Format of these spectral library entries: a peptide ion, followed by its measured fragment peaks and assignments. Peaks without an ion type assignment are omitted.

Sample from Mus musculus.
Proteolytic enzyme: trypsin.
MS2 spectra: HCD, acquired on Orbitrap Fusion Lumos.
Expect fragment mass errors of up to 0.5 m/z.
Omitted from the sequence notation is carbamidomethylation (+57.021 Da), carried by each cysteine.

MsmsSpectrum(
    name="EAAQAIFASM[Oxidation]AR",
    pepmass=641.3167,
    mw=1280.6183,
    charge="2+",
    mz_array=np.array([157.08, 173.08, 175.16, 183.09, 201.12, 246.23, 382.17, 400.08, 453.21, 471.12, 551.30, 584.31, 632.24, 698.28, 699.22, 774.40, 811.34, 812.29, 882.39, 883.37, 1010.45]),
    intensity_array=np.array([0.261, 0.108, 0.106, 0.161, 0.229, 0.089, 0.241, 0.158, 0.368, 0.243, 0.396, 0.145, 0.146, 1.000, 0.304, 0.145, 0.566, 0.305, 0.621, 0.193, 0.133]),
    annotation=["y(1)-H2O", "a(2)", "y(1)", "b(2)-H2O", "b(2)", "y(2)", "b(4)-H2O", "b(4)", "b(5)-H2O", "b(5)", "y(5)", "b(6)", "p-H2O++", "y(6)", "y(6) M+1", "a(8)", "y(7)", "y(7) M+1", "y(8)", "y(8) M+1", "y(9)"]
)
ID confidence: 99%